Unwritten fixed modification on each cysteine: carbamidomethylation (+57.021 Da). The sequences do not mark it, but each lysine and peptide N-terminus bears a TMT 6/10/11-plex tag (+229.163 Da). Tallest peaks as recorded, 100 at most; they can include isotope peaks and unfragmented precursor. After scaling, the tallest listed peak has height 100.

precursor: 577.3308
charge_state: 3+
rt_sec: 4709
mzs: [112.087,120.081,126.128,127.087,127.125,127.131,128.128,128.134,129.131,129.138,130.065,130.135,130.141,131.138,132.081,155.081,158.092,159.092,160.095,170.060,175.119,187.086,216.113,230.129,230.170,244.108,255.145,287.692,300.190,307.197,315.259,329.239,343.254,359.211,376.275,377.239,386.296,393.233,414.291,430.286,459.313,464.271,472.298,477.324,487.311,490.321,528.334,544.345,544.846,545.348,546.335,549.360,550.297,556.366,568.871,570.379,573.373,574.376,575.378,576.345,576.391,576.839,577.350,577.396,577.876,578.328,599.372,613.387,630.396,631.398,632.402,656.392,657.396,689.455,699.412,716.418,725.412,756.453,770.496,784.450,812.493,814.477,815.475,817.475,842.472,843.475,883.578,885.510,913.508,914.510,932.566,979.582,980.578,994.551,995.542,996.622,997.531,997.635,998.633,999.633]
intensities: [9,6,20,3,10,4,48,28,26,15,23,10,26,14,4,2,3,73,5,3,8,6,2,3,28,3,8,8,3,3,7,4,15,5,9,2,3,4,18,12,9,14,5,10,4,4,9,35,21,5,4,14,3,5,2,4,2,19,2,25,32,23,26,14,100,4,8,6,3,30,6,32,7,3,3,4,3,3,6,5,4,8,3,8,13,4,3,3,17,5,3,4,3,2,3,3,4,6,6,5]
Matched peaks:
126.128 → reporter ion
127.087 → int GP-CO
127.125 → reporter ion
127.131 → reporter ion
128.128 → reporter ion
128.134 → reporter ion
129.131 → reporter ion
129.138 → reporter ion
130.135 → reporter ion
130.141 → reporter ion
131.138 → reporter ion
155.081 → int GP
159.092 → immonium W
160.095 → immonium W isotope
216.113 → int GW-CO
230.170 → cleaved tag
244.108 → int GW
287.692 → y3++
307.197 → y4-H2O++
315.259 → a1
343.254 → b1
376.275 → y1
386.296 → a2
414.291 → b2
459.313 → y2-H2O
477.324 → y2
528.334 → b3
556.366 → y3-H2O
574.376 → y3
575.378 → y3 isotope
599.372 → b4
613.387 → y4-H2O
631.398 → y4
632.402 → y4 isotope
656.392 → b5
657.396 → b5 isotope
814.477 → a6
815.475 → a6 isotope
817.475 → y5
842.472 → b6
843.475 → b6 isotope
885.510 → a7
913.508 → b7
914.510 → b7 isotope
Call: IANAGWAWGPTK [99%]
PTMs: only the fixed ones
Molecular formula: C76[13C]8H126N18[15N]2O19
Share of listed intensity explained: 53%
Bond coverage: 11 of 11
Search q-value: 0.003
Measured neutral mass: 1728.971 Da

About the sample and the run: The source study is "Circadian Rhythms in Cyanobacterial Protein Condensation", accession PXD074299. Species of origin: Synechococcus elongatus PCC 7942 = FACHB-805. Experimental condition: strain: PCC 7942; time: dusk; extract: soluble supernatant fraction. Proteins were subjected to digestion with trypsin. MS2 spectra: HCD, acquired on Orbitrap Fusion Lumos.